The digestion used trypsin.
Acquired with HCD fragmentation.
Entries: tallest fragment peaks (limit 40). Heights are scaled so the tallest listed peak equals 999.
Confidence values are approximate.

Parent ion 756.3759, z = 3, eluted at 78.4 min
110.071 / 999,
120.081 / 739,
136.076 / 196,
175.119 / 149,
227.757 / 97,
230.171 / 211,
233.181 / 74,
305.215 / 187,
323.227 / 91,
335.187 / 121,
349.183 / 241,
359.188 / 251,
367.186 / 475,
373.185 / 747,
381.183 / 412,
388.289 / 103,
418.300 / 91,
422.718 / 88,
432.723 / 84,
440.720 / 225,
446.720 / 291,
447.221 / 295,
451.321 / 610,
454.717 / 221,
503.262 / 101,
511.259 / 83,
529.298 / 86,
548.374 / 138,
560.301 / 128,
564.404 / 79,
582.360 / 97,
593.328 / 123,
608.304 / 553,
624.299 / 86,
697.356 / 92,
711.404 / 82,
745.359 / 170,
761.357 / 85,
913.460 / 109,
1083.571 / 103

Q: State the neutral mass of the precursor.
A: Taking the proton mass 1.00728 off the m/z and then multiplying by 3 gives 2266.106 Da.

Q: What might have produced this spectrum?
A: [+304.2071]-GM[+15.9949]DHFLYGLSDEMK[+304.2071]
How sure: 0.90

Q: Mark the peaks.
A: 110.071 immonium H; 120.081 immonium F; 136.076 immonium Y; 305.215 tag ion; 381.183 b(4)++; 451.321 y(1); 454.717 b(5)++; 511.259 b(6)++; 560.301 b(3)-CH4SO; 582.360 y(2); 624.299 b(3); 697.356 b(4)-CH4SO; 711.404 y(3); 761.357 b(4); 913.460 y(5); 1083.571 y(7)

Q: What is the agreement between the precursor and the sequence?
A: The theoretical value, m/z 756.3826, yields a relative error of -8.8 ppm.

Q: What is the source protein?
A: Presequence protease, mitochondrial (PITRM1, Q5JRX3), residues 973 to 986.

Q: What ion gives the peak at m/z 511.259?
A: m/z: 511.259 | Ion: b(6)++ | Description: the first 6 residues (GMDHFL), charge 2+

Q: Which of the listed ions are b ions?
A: b3, b4, b5 and b6.